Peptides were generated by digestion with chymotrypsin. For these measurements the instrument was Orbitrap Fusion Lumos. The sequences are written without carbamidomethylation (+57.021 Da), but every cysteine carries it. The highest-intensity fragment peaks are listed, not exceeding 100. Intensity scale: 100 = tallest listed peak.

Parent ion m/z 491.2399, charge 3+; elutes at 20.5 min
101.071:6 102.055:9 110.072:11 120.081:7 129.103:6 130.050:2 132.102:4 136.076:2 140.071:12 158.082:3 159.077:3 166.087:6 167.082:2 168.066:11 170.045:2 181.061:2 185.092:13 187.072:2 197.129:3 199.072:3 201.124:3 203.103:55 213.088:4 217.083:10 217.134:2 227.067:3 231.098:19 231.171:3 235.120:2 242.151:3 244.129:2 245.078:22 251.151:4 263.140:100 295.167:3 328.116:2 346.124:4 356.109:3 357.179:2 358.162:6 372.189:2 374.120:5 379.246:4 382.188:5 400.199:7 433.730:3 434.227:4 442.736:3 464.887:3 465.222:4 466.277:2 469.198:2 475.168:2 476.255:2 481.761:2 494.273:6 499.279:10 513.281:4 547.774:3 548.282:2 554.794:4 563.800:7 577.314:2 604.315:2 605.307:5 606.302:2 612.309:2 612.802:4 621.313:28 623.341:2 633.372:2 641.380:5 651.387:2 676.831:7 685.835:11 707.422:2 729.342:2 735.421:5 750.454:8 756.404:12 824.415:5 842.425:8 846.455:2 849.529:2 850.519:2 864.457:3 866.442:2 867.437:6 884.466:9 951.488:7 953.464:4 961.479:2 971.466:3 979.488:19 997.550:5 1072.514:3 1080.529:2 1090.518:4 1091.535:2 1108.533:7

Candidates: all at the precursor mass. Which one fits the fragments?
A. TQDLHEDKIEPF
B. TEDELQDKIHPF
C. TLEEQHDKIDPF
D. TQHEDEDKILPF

Result: B, TEDELQDKIHPF. Matches (b and y ions) = 5 for A, 17 for B, 4 for C and 3 for D.

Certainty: near certain, 99%
Annotation: 166.087 is y1, 263.140 is y2, 400.199 is y3, 513.281 is y4, 641.380 is y5, 756.404 is y6, 884.466 is y7, 442.736 is y7++, 997.550 is y8, 499.279 is y8++, 563.800 is y9++, 621.313 is y10++, 685.835 is y11++, 231.098 is b2, 346.124 is b3, 475.168 is b4, 1072.514 is b9, 382.188 is y3-H2O, 867.437 is y7-NH3, 433.730 is y7-H2O++, 434.227 is y7-NH3++, 554.794 is y9-H2O++, 612.309 is y10-H2O++, 612.802 is y10-NH3++, 676.831 is y11-H2O++, 213.088 is b2-H2O, 328.116 is b3-H2O, 203.103 is a2, 217.083 is internal-ED-CO, 227.067 is internal-ED-H2O, 235.120 is internal-HP, 242.151 is internal-LQ, 244.129 is internal-DK, 245.078 is internal-ED, 251.151 is internal-IH, 356.109 is internal-EDE-H2O, 357.179 is internal-LQD, 358.162 is internal-DEL, 372.189 is internal-QDK, 374.120 is internal-EDE, 379.246 is internal-KIH, 494.273 is internal-DKIH, 101.071 is immonium Q, 102.055 is immonium E, 110.072 is immonium H, 120.081 is immonium F